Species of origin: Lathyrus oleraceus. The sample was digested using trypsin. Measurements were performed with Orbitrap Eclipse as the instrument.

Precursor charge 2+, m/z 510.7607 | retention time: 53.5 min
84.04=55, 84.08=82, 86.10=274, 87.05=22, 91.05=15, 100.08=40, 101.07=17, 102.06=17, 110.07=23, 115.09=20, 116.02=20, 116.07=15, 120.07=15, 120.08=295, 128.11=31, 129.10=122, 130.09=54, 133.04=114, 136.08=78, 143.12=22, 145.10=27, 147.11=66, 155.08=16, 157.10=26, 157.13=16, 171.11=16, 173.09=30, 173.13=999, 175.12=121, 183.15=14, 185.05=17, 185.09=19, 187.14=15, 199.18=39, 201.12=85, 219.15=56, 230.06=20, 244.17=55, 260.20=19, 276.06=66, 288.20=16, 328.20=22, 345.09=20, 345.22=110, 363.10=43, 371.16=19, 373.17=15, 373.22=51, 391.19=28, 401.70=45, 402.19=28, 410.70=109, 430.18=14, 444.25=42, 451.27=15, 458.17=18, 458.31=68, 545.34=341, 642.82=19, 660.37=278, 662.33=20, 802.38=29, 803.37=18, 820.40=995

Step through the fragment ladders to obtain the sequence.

The precursor sits at m/z 510.7607 with charge 2+, so the neutral mass is 1019.507 Da.

Stepping through the y ions from the C-terminus, beginning from water plus a proton (19.018):
y1 175.12: +156.10 = R
y2 288.20: +113.08 = L/I
y3 345.22: +57.02 = G
y4 458.31: +113.09 = L/I
y5 545.34: +87.03 = S
y6 660.37: +115.03 = D
y7 820.40: +160.03 = C(+57.02)
Last y ion to MH+: 200.11 = a gap that could be L/I + S, or T + V

Partial sequence: {200.11}C[+57.0215]DSLGLR. L = Leu or Ile.

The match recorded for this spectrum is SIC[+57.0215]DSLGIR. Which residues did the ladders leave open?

The gap of 200.11 is SI, calculated 200.116.
Peptide mass: 1019.507 Da (calculated).

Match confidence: 0.99
Matched peaks: immonium L/I 86.10 | immonium C(cam) 133.04 | LG-CO internal 143.12 | LG internal 171.11 | a2 173.13 | y1 175.12 | b2 201.12 | C[+57.0215]D internal 276.06 | y2 288.20 | y3-NH3 328.20 | C[+57.0215]DS-H2O internal 345.09 | y3 345.22 | C[+57.0215]DS internal 363.10 | DSLG internal 373.17 | y7-H2O++ 401.70 | y7-NH3++ 402.19 | y7++ 410.70 | b4-H2O 458.17 | y4 458.31 | y5 545.34 | y6 660.37 | y7-H2O 802.38 | y7-NH3 803.37 | y7 820.40